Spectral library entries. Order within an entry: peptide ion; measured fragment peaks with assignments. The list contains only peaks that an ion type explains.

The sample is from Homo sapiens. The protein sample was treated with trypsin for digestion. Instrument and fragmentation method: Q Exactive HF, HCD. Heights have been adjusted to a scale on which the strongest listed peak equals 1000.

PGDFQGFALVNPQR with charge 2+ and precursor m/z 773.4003
120.081 ... 839 (imm(F)), 175.120 ... 1000 (y1), 270.107 ... 403 (b3), 400.233 ... 904 (y3), 514.275 ... 424 (y4),
596.317 ... 278 (y5-17), 613.345 ... 278 (y5), 726.419 ... 294 (y6), 764.391 ... 393 (parent-18(2+)), 797.466 ... 488 (y7),
1001.559 ... 870 (y9)
Assignment confidence: 99%

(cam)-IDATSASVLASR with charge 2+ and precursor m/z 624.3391
143.118 ... 1000 (a1), 158.094 ... 83 (y1-17), 171.114 ... 78 (b1), 175.120 ... 565 (y1), 258.148 ... 159 (a2),
286.141 ... 327 (b2), 329.187 ... 119 (a3), 357.182 ... 142 (b3), 615.316 ... 209 (parent-18(2+)), 632.366 ... 107 (y6),
703.411 ... 142 (y7), 790.434 ... 344 (y8), 891.490 ... 260 (y9), 962.537 ... 328 (y10), 1077.551 ... 250 (y11)
Assignment confidence: 85%

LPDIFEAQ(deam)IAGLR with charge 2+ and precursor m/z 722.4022
102.056 ... 259 (imm(E)), 120.081 ... 1000 (imm(F)), 157.134 ... 164 (int(IA-28)), 175.120 ... 675 (y1), 183.150 ... 404 (a2),
185.094 ... 113 (int(PD-28)), 185.129 ... 202 (int(IA)), 201.125 ... 509 (int(DI-28)), 211.145 ... 246 (b2), 213.087 ... 645 (int(PD)),
215.139 ... 170 (int(Q(deam)I-28)), 229.120 ... 398 (int(DI)), 243.137 ... 119 (int(Q(deam)I)), 288.205 ... 132 (y2), 326.173 ... 831 (b3),
416.262 ... 164 (y4), 439.251 ... 192 (b4), 529.345 ... 145 (y5), 658.388 ... 268 (y6), 665.855 ... 189 (y12(2+)),
729.428 ... 443 (y7), 840.454 ... 230 (y8-18), 858.474 ... 577 (y8), 1005.541 ... 944 (y9), 1118.613 ... 295 (y10),
1233.655 ... 394 (y11)
Assignment confidence: 99%